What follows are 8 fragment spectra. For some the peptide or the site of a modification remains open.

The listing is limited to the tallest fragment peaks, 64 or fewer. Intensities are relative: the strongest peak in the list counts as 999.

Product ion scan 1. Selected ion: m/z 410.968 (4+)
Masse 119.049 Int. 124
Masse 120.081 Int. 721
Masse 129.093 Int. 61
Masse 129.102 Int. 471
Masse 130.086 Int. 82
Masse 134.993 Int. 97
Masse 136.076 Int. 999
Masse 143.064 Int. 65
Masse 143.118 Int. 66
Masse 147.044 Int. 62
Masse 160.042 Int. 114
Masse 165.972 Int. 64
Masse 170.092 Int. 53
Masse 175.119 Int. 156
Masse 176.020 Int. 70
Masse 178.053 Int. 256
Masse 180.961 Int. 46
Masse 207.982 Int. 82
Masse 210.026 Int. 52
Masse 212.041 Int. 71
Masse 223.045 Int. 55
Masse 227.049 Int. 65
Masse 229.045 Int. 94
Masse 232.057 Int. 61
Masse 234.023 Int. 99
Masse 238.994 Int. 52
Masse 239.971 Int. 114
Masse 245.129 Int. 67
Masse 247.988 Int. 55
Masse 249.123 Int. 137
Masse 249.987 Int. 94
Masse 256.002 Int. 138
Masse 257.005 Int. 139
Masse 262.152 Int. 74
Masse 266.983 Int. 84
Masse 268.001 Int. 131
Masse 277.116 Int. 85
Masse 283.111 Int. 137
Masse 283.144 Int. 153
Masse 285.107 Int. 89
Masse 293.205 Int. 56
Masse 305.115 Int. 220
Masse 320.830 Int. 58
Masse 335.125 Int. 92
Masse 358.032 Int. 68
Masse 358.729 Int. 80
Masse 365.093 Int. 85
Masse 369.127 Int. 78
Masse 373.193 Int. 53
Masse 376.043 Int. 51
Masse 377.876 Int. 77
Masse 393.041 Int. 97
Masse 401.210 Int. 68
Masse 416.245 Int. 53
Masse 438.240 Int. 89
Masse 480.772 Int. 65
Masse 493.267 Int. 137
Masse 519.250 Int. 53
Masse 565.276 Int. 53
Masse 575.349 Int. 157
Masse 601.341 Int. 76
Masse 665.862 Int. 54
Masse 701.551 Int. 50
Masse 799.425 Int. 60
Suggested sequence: unassigned
Observed mass: 1639.843 Da

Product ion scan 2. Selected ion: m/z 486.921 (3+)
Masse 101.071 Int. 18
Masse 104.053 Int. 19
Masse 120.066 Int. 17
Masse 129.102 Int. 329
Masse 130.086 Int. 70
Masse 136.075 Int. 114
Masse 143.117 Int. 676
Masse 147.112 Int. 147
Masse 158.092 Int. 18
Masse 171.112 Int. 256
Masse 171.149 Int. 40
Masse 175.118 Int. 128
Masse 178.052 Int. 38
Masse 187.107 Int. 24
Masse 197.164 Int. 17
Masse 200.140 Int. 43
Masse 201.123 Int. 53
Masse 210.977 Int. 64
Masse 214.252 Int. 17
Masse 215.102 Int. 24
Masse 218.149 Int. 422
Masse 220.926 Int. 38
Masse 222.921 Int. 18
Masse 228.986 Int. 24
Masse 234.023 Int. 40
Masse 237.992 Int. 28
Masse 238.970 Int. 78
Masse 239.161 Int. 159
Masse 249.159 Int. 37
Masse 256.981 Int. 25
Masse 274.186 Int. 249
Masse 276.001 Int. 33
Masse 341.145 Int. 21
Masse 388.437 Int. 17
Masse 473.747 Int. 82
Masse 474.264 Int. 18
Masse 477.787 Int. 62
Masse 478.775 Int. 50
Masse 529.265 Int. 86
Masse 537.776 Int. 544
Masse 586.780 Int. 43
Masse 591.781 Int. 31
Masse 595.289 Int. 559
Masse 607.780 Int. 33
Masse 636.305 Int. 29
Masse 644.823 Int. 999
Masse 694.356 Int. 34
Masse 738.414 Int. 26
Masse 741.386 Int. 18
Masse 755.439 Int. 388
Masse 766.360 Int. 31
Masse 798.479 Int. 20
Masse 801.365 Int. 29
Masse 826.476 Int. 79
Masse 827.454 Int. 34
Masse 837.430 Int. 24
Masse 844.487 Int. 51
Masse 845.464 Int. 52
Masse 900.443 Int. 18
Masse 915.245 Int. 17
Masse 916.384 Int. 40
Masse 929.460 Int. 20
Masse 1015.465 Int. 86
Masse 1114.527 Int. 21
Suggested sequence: AVVDQGMQRAEVR
P(correct): 99%
Not ruled out: none found
Modifications: none
Theoretical neutral mass: 1457.7409 Da
Source protein: Small ribosomal subunit protein uS11c (rps11, P56802)
Observed mass: 1457.741 Da
Interpreted peaks:
- 644.823: y11 2+
- 143.117: a2
- 595.289: y10 2+
- 537.776: y9 2+
- 171.112: b2
- 274.186: y2
- 175.118: y1
- 529.265: y9-NH3 2+
- 473.747: y8 2+
- 586.780: y10-NH3 2+
- 694.356: y12 2+
- 636.305: y11-NH3 2+
- 187.107: internal VD-CO
- 215.102: internal VD
- 929.460: y8-NH3
- 104.053: M immonium
- 158.092: y1-NH3
- 474.264: y4
- 101.071: Q immonium

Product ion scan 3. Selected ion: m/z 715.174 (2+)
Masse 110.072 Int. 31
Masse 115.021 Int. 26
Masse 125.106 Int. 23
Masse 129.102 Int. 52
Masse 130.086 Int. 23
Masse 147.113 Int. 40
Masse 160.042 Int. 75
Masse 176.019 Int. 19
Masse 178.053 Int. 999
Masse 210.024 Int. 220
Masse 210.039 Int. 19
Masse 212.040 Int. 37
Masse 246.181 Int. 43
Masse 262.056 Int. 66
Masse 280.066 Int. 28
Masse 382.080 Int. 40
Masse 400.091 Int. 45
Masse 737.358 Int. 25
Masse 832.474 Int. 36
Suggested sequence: no reliable match
Observed mass: 1428.333 Da

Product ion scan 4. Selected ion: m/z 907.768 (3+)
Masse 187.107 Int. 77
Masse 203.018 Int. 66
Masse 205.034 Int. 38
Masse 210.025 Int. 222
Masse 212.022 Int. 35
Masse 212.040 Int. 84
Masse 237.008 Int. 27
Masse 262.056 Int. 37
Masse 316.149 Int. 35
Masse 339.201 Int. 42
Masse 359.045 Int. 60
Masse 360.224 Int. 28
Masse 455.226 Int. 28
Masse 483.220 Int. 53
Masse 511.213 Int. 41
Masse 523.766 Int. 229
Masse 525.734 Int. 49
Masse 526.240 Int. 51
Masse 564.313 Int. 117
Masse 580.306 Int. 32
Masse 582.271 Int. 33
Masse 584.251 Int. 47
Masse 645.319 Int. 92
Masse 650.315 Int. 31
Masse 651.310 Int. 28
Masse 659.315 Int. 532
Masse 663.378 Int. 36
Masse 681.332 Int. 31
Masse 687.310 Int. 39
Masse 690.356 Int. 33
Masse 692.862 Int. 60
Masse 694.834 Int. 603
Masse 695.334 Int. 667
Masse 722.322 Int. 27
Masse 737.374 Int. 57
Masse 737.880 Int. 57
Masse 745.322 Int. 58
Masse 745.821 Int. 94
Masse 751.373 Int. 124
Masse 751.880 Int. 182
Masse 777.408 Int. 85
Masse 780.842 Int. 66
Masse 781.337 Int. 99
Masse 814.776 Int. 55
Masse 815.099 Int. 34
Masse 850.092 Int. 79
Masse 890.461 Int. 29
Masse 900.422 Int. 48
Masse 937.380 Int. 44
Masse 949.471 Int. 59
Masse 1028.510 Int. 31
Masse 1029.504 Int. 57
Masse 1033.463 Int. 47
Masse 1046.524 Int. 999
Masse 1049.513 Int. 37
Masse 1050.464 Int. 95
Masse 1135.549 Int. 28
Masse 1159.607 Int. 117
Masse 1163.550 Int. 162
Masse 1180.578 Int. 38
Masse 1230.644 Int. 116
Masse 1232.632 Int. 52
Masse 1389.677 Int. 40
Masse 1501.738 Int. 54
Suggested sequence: none found
Observed mass: 2720.282 Da

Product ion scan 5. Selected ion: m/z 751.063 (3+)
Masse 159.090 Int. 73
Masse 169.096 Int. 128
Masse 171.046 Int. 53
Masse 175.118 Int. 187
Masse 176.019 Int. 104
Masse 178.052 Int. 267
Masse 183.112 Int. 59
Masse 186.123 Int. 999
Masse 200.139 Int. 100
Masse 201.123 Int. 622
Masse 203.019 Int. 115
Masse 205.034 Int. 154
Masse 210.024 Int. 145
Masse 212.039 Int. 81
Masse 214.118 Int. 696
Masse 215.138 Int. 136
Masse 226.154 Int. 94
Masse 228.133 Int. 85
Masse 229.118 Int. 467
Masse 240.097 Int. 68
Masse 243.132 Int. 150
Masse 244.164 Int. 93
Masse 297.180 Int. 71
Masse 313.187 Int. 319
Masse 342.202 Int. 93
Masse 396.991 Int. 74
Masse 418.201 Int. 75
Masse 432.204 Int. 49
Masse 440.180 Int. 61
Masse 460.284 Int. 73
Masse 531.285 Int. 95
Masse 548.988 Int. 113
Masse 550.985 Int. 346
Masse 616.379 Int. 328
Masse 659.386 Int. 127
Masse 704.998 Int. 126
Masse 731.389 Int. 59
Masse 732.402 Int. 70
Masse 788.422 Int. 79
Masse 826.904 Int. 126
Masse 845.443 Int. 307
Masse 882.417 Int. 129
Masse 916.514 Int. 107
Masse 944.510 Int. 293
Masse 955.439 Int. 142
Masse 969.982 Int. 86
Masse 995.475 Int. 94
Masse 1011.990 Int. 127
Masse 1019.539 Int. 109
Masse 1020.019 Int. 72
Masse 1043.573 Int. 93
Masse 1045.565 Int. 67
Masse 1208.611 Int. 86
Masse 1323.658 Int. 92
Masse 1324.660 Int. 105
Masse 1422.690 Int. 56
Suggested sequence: not identified
Observed mass: 2250.167 Da

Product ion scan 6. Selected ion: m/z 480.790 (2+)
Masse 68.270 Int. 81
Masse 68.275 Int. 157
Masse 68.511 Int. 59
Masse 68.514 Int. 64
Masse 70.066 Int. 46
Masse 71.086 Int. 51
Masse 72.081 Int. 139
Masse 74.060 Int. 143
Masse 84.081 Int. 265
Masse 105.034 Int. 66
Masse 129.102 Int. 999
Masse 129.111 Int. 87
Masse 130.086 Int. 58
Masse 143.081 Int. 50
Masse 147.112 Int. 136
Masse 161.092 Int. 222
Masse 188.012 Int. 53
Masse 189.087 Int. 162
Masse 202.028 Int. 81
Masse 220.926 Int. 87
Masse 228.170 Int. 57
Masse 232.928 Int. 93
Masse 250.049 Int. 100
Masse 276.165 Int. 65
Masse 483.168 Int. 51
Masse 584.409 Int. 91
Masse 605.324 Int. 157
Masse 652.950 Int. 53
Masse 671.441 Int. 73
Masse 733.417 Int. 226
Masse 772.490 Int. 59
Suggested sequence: KVKESEIK
P(correct): 70%
Not ruled out: none found
Observed mass: 959.565 Da
Interpreted peaks:
- 129.102: y1-H2O
- 84.081: K-NH3 immonium
- 733.417: y6
- 605.324: y5
- 72.081: V immonium
- 147.112: y1
- 130.086: y1-NH3
- 228.170: b2

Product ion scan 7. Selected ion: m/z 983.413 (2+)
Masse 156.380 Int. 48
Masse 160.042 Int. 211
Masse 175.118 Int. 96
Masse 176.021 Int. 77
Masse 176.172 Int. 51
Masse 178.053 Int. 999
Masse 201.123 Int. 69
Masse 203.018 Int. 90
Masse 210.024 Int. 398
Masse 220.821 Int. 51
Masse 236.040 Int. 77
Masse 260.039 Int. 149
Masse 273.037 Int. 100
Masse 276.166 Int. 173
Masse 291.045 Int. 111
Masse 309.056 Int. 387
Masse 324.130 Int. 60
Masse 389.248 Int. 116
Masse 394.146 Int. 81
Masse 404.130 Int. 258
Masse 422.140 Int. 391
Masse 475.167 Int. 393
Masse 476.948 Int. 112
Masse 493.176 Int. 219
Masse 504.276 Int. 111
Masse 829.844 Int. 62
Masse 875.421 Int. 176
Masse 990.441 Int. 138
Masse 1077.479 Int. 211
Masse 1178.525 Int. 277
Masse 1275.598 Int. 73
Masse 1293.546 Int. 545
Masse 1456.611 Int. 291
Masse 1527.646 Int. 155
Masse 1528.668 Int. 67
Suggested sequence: no reliable match
Observed mass: 1964.811 Da

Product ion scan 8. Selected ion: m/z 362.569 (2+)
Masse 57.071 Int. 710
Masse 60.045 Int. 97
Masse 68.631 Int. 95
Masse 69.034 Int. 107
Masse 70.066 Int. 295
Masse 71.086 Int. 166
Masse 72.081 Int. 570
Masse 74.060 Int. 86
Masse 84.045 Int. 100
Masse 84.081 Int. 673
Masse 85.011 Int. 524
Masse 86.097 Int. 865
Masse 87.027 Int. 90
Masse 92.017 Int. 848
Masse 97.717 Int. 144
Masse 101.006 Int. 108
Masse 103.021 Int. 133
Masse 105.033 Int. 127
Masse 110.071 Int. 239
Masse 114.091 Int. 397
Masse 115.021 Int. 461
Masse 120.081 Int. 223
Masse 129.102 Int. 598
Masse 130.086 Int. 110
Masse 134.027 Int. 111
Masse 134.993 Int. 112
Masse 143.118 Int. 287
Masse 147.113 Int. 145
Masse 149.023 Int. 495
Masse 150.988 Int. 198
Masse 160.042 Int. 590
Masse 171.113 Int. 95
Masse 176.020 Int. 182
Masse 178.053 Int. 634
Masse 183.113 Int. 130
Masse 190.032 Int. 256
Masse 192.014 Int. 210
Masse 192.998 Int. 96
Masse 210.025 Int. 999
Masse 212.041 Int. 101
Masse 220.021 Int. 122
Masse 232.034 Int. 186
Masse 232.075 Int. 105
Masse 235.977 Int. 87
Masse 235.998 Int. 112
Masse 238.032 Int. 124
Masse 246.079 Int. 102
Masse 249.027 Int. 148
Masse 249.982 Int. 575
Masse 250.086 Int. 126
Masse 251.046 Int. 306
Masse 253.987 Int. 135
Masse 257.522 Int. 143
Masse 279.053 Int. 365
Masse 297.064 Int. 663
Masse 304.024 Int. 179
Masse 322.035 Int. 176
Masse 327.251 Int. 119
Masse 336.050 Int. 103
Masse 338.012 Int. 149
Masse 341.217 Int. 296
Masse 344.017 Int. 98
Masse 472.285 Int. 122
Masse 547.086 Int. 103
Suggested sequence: unknown
Observed mass: 723.123 Da

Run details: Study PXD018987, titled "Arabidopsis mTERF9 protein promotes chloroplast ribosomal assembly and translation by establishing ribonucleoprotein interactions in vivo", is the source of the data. The origin of the sample is Arabidopsis thaliana. Proteolytic enzyme: trypsin. Spectra were acquired on Q Exactive.